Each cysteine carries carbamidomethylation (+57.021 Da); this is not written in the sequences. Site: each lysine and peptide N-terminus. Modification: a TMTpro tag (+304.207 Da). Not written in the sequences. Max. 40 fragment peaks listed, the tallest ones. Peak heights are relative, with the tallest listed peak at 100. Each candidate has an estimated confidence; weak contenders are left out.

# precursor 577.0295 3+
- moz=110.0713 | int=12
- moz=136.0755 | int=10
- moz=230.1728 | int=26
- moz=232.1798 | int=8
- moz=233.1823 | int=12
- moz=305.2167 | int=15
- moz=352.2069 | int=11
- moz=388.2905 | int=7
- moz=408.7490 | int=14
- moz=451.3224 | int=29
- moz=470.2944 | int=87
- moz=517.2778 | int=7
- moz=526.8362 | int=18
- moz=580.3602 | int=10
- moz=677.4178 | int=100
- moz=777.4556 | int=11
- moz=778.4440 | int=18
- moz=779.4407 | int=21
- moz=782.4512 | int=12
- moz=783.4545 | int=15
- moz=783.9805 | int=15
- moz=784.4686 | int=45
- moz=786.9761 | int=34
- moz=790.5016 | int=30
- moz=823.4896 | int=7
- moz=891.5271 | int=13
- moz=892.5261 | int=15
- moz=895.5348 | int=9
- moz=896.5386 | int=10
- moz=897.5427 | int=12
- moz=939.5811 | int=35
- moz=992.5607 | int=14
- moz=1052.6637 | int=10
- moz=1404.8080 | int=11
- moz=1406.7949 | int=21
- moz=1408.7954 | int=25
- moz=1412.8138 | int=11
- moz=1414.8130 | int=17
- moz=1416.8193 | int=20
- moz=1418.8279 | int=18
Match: KSDIPEK
Certainty: very high, 99%
Mods: only the fixed ones
Precursor error: +3.7 ppm
Matched intensity: 43%
Bonds covered: 5 of 6
Protein's organism: Homo sapiens
Interpreted peaks:
- 451.3224: y1
- 580.3602: y2
- 677.4178: y3
- 790.5016: y4
- 992.5607: y6
- 939.5811: b3
- 470.2944: b3^2+
- 1052.6637: b4
- 526.8362: b4^2+
- 305.2167: intact tag

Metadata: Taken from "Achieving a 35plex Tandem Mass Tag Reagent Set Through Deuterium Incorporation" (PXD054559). The specimen is from Homo sapiens. The sample: material: cells. Digestion of the proteins employed trypsin. Acquired with HCD fragmentation.